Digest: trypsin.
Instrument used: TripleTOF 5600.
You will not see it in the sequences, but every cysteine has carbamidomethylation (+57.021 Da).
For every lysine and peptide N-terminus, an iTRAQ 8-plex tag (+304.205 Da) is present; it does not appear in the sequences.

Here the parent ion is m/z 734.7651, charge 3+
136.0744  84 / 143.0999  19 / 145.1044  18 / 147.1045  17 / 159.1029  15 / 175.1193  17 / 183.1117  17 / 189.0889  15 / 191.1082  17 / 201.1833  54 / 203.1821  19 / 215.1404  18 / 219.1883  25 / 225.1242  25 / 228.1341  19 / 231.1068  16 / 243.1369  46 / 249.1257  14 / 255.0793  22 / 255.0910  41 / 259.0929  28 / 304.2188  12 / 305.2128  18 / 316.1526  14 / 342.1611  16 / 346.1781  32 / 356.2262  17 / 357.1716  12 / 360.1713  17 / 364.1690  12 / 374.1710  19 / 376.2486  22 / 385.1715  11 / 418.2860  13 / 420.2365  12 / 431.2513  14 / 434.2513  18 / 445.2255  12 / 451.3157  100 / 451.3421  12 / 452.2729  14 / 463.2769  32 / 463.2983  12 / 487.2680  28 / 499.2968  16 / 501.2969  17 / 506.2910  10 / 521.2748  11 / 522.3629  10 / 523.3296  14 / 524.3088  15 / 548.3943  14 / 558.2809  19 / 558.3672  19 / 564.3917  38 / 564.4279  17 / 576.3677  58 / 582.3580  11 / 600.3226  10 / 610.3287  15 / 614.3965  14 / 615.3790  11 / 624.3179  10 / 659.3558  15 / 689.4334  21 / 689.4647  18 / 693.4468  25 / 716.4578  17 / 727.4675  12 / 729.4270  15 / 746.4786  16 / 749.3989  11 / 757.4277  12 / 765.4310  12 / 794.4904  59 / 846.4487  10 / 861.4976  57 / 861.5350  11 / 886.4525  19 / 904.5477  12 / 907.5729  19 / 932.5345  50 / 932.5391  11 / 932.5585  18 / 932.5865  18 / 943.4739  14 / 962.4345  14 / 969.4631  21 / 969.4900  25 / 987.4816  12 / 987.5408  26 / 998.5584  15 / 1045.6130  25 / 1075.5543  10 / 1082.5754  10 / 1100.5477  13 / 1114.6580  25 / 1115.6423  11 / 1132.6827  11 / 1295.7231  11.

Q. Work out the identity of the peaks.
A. y1 +K 451.3157 | y2 +L 564.3917 | y3 +E 693.4468 | y4 +T 794.4904 | y5 +I 907.5729 | y11++ 757.4277 | b1 +A 376.2486 | b2 +S 463.2769 | b3 +L 576.3677 | b5 +LG 746.4786 | b6 +D 861.4976 | b7 +A 932.5345 | b8 +I 1045.6130 | b10 +SY 1295.7231 | b9-H2O 1114.6580 | imm. Y 136.0744 | tag ion 305.2128

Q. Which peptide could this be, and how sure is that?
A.
1. ASLLGDAISYITELK (99%)

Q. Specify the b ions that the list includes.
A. b1, b2, b3, b5, b6, b7, b8 and b10.

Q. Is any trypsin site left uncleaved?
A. None present.

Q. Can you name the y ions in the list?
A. y1, y2, y3, y4, y5 and y11.